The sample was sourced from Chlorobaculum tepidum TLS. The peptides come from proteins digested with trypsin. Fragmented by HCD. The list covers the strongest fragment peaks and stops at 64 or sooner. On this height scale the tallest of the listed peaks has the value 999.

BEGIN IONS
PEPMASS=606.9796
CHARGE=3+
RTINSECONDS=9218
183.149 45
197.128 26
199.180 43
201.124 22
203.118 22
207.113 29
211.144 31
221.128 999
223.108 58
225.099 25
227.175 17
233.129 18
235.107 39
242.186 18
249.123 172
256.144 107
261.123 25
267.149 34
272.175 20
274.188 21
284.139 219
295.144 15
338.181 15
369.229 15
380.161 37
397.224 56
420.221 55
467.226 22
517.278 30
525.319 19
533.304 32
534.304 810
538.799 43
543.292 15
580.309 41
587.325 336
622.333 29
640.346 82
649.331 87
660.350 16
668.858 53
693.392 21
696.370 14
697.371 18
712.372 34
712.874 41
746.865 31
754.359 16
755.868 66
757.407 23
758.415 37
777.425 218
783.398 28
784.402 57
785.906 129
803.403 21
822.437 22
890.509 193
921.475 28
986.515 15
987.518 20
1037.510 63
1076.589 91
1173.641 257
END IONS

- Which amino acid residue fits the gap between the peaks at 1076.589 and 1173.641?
  The distance between the peaks is 97.052, which fits the residue mass of proline (P), 97.053.

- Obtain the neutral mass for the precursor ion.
  The neutral mass is 1817.917 Da, from (m/z − 1.00728) × 3.

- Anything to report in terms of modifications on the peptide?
  No.

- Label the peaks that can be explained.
  207.113 is int(FS-CO); 221.128 is a2; 233.129 is int(YP-CO); 235.107 is int(FS); 249.123 is b2; 256.144 is int(PW-CO); 261.123 is int(YP); 267.149 is int(FF-CO); 274.188 is y2; 284.139 is int(PW); 295.144 is int(FF); 397.224 is int(PWI); 420.221 is y3-NH3; 517.278 is y4-NH3; 525.319 is int(PWIK); 534.304 is y4; 538.799 is y8++; 543.292 is int(WIKD); 587.325 is y9++; 640.346 is int(PWIKD); 649.331 is y5; 668.858 is y10++; 712.372 is y11++; 712.874 is y11++ iso1; 777.425 is y6; 785.906 is y12++; 890.509 is y7; 1076.589 is y8; 1173.641 is y9

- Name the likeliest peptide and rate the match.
  1. TFFSYPWIKDPYVR (prob. 99%)
Likely also present: KIDTALDYLSYLGTSR (3+), giving 242.186 is b2; 533.304 is y5; 696.370 is y6; 757.407 is b7; 783.398 is y7